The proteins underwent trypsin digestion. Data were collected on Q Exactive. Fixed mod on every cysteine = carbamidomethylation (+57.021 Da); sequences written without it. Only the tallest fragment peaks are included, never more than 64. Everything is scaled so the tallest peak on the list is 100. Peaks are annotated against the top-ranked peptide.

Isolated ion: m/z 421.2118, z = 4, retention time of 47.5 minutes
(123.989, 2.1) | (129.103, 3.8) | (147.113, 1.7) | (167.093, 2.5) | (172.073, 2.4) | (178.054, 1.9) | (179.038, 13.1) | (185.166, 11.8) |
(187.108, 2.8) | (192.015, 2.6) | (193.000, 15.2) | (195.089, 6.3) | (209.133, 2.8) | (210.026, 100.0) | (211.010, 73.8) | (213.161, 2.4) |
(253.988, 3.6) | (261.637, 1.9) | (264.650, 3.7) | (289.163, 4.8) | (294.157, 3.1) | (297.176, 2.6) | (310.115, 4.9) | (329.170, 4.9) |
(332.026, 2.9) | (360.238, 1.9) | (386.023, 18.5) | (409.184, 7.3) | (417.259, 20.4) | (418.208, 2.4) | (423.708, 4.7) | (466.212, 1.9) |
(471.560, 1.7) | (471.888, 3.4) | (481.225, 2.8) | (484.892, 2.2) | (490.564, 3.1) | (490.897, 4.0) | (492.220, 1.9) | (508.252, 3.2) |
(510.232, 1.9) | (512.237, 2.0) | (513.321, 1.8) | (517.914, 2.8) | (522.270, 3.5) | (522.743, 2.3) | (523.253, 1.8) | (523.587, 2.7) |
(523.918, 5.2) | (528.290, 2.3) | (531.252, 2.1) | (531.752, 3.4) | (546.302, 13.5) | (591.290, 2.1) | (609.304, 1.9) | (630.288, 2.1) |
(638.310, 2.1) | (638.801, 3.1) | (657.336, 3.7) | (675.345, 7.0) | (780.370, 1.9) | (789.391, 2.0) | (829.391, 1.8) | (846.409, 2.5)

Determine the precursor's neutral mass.
1680.818 Da, where the mass equals 4 times (m/z − 1.00728).

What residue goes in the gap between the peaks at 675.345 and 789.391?
The two peaks differ by 114.046; this matches asparagine (N), residue mass 114.043.

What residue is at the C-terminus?
K, lysine.

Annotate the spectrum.
417.26: y4; 546.30: y5; 185.17: a2; 409.18: int(VGHD); 675.35: y6; 310.12: int(GHD); 329.17: y6-H2O++; 423.71: y8++; 490.90: y14+++ isotope; 129.10: y1-H2O; 264.65: y5-H2O++; 657.34: y6-H2O; 522.27: b5; 294.16: int(VGH); 490.56: y14+++; 209.13: y4++; 523.59: y15+++; 846.41: y8; 213.16: b2; 528.29: y5-H2O; 522.74: y10-NH3++; 531.25: y10++; 789.39: y7; 261.64: b5++; 360.24: y3; 829.39: y8-NH3; 471.56: y13+++; 147.11: y1

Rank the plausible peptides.
1) IVGHDVTNGNEEGGRK 99%

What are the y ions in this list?
y1, y3, y4, y5, y6, y7, y8, y10, y13, y14 and y15.

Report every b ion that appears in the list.
b2 and b5.

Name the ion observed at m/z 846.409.
That's y8 at m/z 846.409, in other words the last 8 residues (GNEEGGRK), charge 1+.